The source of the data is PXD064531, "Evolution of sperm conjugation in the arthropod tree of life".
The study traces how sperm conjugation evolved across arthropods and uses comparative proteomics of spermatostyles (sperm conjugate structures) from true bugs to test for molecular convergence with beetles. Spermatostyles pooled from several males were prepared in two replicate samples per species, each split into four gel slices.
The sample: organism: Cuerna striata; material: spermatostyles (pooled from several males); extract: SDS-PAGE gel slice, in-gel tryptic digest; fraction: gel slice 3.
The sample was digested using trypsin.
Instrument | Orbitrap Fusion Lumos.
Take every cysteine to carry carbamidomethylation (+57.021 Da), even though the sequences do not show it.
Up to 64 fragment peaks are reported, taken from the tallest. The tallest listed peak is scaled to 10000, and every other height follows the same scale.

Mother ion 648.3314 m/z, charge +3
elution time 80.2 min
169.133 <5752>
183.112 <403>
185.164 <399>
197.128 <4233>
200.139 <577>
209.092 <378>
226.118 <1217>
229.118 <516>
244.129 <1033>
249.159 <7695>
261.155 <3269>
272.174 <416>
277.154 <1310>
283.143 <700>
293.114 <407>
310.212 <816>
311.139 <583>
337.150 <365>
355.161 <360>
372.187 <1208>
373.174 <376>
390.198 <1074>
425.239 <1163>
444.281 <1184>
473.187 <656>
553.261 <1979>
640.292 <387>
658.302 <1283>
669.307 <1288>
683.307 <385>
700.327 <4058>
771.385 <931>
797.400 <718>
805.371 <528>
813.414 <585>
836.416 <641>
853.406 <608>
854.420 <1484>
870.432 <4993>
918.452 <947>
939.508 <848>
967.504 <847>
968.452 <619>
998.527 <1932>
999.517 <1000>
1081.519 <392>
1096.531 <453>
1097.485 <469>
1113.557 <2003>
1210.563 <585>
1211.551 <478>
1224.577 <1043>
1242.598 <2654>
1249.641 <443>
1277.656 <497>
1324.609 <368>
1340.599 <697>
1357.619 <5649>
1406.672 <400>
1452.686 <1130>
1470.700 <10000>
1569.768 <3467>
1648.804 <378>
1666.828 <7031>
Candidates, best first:
  IYPVLDEDKGIFYENK (confidence 0.99)
Modifications: none
Molecular formula: C91H135N19O28
Calculated monoisotopic mass: 1941.9724 Da
Matched intensity: 81%
Assignments:
- int(PV-CO), 169.133
- int(PV), 197.128
- int(LD), 229.118
- y2-NH3, 244.129
- a2, 249.159
- y2, 261.155
- b2, 277.154
- int(FY-CO), 283.143
- int(YE), 293.114
- int(PVL), 310.212
- int(FY), 311.139
- y3-H2O, 372.187
- y3-NH3, 373.174
- y3, 390.198
- int(PVLD), 425.239
- int(LDED), 473.187
- y4, 553.261
- int(PVLDED), 669.307
- y5-NH3, 683.307
- y5, 700.327
- y6, 813.414
- y7-NH3, 853.406
- y7, 870.432
- y8, 998.527
- y9-NH3, 1096.531
- y9, 1113.557
- y10-H2O, 1224.577
- y10, 1242.598
- y11-NH3, 1340.599
- y11, 1357.619
- y12-H2O, 1452.686
- y12, 1470.700
- y13, 1569.768
- y14-H2O, 1648.804
- y14, 1666.828